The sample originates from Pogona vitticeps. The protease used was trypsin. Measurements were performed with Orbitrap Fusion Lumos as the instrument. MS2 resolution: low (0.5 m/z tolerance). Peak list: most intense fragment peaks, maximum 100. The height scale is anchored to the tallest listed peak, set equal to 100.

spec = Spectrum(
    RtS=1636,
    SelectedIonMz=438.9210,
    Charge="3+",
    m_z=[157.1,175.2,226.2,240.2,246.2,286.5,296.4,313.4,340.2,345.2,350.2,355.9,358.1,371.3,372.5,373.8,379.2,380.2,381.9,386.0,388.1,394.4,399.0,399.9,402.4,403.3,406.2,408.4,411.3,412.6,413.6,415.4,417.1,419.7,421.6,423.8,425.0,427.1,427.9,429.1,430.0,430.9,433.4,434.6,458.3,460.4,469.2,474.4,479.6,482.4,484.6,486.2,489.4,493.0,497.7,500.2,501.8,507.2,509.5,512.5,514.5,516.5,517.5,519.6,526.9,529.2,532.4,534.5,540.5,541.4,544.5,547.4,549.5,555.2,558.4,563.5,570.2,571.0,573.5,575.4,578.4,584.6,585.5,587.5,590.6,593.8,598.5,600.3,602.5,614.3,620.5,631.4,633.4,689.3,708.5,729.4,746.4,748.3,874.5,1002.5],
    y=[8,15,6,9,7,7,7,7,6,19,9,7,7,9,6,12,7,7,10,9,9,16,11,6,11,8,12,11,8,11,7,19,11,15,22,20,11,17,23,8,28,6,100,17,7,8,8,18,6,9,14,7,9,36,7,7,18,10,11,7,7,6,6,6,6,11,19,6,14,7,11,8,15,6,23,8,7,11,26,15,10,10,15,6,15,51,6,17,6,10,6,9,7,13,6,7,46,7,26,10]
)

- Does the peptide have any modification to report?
  No reportable modification.

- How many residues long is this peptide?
  12 amino acid residues.

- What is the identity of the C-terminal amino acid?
  Residue: arginine (R).

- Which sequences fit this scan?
  KAIQKGNTEVAR
Match probability: 0.99
Also possible: none

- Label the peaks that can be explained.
  175.2 = y1 | 246.2 = y2 | 313.4 = b3 | 345.2 = y3 or y6²⁺ | 373.8 = y7²⁺ | 421.6 = b8²⁺ | 433.4 = precursor-H2O³⁺ | 474.4 = y4 | 493.0 = y9-H2O²⁺ | 501.8 = y9²⁺ | 558.4 = y10²⁺ or y5-NH3 | 571.0 = b11²⁺ | 575.4 = y5 | 593.8 = y11²⁺ | 689.3 = y6 | 729.4 = y7-NH3 | 746.4 = y7 | 874.5 = y8 | 1002.5 = y9

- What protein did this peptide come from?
  Charged multivesicular body protein 1B2 (LOC110086647, A0ABM5EWV1), residues 38 to 49 (not unique: other genes encoding it, 1).

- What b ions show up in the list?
  b3, b8 and b11.

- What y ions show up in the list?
  y1, y2, y4, y5, y6, y7, y8, y9 and y11.